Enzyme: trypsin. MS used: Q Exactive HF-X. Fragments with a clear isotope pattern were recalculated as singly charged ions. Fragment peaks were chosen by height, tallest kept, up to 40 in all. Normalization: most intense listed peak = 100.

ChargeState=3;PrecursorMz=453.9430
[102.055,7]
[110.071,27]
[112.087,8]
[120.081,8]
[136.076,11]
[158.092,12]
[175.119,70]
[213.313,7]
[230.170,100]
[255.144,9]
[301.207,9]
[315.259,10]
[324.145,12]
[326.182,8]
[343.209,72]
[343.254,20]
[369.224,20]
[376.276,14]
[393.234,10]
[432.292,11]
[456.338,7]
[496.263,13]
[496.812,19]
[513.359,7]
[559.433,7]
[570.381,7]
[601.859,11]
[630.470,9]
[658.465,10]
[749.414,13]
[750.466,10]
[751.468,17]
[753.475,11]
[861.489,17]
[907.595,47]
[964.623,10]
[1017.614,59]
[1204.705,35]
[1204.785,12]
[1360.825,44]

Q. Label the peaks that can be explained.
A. 175.119 (y1), 343.209 (y3), 301.207 (b1), 658.465 (b2), 1017.614 (b5), 158.092 (y1-NH3), 326.182 (y3-NH3), 630.470 (a2), 112.087 (imm(R-NH3)), 120.081 (imm(F)), 230.170 (whole tag)

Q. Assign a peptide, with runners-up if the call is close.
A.
* (tmt)-AK(tmt)PFDPAR, probability 0.90

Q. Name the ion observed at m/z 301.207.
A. What appears at m/z 301.207 is b1, namely the first residue (A), charge 1+.

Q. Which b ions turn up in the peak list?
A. b1, b2 and b5.

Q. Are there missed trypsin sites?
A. No site was missed.